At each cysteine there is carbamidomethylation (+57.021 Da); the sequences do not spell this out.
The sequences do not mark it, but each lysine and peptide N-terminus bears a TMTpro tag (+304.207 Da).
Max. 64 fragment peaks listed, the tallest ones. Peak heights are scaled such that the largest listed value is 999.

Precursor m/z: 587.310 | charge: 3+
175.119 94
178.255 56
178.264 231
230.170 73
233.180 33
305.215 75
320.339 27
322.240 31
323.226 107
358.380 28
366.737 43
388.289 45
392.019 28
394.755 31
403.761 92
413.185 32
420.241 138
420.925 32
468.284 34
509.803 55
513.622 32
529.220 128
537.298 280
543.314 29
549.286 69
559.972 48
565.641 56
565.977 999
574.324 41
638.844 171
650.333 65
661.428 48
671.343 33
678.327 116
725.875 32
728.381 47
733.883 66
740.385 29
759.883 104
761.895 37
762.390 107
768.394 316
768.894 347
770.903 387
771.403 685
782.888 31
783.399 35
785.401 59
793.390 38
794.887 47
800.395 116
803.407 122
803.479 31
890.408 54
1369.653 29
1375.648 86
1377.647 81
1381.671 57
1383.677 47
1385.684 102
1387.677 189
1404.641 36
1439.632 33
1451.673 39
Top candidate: DEEM(ox)EQAKR [probable]
Mods: oxidation on M4
Calculated monoisotopic mass: 1758.9067 Da
Matched intensity: 26%
Precursor neutral mass: 1758.908 Da
Assigned peaks: 175.12 (y1); 403.76 (y4²⁺); 468.28 (y5²⁺); 420.24 (b1); 549.29 (b2); 678.33 (b3); 661.43 (y3-NH3); 890.41 (b5-CH4SO); 650.33 (a3); 565.98 (p-CH4SO³⁺); 305.22 (tag ion)

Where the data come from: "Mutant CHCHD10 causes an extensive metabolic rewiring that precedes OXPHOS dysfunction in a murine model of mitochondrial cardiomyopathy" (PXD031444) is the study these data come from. organism=Mus musculus. Conditions of this sample: material: heart. Proteolysis was carried out with trypsin. Instrument: Orbitrap Fusion Lumos; fragmentation: HCD.